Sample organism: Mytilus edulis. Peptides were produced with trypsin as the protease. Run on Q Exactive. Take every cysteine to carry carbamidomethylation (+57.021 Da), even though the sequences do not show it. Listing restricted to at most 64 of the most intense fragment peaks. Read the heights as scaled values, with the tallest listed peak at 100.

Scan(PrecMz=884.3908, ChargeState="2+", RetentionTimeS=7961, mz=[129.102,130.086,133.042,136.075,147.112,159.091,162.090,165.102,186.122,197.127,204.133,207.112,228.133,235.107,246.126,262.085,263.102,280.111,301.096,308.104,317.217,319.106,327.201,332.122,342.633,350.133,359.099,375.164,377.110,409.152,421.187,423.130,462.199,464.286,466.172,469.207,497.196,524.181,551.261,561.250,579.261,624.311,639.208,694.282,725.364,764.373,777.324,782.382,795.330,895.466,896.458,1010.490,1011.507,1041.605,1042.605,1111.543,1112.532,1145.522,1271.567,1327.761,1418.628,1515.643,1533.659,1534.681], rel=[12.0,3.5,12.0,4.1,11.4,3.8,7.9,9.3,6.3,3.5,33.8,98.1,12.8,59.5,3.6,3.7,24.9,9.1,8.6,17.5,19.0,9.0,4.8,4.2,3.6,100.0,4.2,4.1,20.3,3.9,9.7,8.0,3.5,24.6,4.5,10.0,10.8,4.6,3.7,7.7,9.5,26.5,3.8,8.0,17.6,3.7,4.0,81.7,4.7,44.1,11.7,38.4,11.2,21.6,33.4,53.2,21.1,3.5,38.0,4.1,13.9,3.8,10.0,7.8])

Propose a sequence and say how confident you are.
SFDFCTDIGTCFLGK
Chance of being right: 99%
Lower-ranked matches: none

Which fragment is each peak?
350.133 (b3) | 207.112 (a2) | 782.382 (y7) | 235.107 (b2) | 1111.543 (y10) | 895.466 (y8) | 1010.490 (y9) | 1271.567 (y11) | 204.133 (y2) | 624.311 (y5) | 263.102 (FD internal) | 464.286 (y4) | 377.110 (CTD internal) | 317.217 (y3) | 725.364 (y6) | 308.104 (FC internal) | 1418.628 (y12) | 133.042 (imm C(cam)) | 129.102 (y1-18) | 147.112 (y1) | 497.196 (b4) | 469.207 (a4) | 1533.659 (y13) | 421.187 (CFL internal) | 280.111 (FC-28 internal) | 319.106 (GTC internal) | 301.096 (GTC-18 internal) | 423.130 (DFC internal) | 186.122 (y2-18) | 524.181 (DFCT internal) | 466.172 (GTCF internal) | 359.099 (CTD-18 internal) | 332.122 (b3-18) | 409.152 (FCT internal) | 1515.643 (y13-18) | 262.085 (CT internal) | 764.373 (y7-18) | 130.086 (y1-17)

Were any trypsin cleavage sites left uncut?
Missed cleavages: none.

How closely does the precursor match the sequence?
The mass error is +1.5 ppm, as the calculated m/z is 884.3895.